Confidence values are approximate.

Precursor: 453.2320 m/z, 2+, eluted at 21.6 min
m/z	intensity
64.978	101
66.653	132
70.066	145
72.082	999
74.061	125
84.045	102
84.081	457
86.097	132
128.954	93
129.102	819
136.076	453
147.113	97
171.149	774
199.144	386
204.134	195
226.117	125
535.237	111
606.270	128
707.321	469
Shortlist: {"VVTASEDGK": "99%"}
Molecular formula: C37H64N10O16
Theoretical neutral mass: 904.4502 Da
Mass error: -0.8 ppm
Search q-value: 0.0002
Species: Saccharomyces cerevisiae
Precursor neutral mass: 904.449 Da
Assigned peaks:
* 72.082 = immonium V
* 129.102 = y1-H2O
* 171.149 = a2
* 707.321 = y7
* 84.081 = immonium K-NH3
* 199.144 = b2
* 204.134 = y2
* 606.270 = y6
* 74.061 = immonium T
* 535.237 = y5
* 84.045 = immonium E-H2O
* 147.113 = y1

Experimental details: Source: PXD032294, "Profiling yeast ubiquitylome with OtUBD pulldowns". This sample is of Saccharomyces cerevisiae origin. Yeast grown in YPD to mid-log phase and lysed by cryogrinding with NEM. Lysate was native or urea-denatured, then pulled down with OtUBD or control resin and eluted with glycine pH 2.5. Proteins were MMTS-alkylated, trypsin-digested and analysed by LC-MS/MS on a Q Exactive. Conditions of this sample: material: whole cell lysate, affinity pulldown eluate; medium: YPD; time: mid-exponential phase. The protease used was trypsin. What were the spectra measured on? Q Exactive.